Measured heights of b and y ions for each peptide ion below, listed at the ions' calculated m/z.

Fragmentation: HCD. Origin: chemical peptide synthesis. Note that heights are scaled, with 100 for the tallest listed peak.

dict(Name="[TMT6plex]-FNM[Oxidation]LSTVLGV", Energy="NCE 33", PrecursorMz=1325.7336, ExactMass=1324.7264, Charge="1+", mz=[377.239, 491.282, 638.317, 751.401, 838.433, 939.481, 1038.549, 1151.633, 1208.655], intensity=[49, 80, 62, 55, 62, 100, 87, 60, 25], annotation=["b1", "b2", "b3", "b4", "b5", "b6", "b7", "b8", "b9"])

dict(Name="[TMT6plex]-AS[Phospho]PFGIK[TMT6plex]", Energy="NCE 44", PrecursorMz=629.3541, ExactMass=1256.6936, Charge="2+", mz=[301.207, 376.276, 395.755, 468.206, 489.360, 546.381, 693.450, 790.502], intensity=[73, 100, 1, 5, 16, 44, 15, 34], annotation=["b1", "y1", "y5(2+)", "b2", "y2", "y3", "y4", "y5"])

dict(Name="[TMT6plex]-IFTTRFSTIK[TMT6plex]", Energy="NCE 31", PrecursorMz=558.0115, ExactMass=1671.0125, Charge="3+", mz=[295.707, 343.254, 376.276, 424.763, 489.360, 490.323, 541.332, 590.407, 591.370, 591.856, 648.879, 665.390, 677.440, 692.418, 824.508], intensity=[4, 40, 100, 67, 55, 12, 11, 37, 29, 9, 19, 80, 53, 17, 46], annotation=["y3(2+)", "b1", "y1", "b5(2+)", "y2", "b2", "y7(2+)", "y3", "b3", "y8(2+)", "b9(2+)", "y9(2+)", "y4", "b4", "y5"])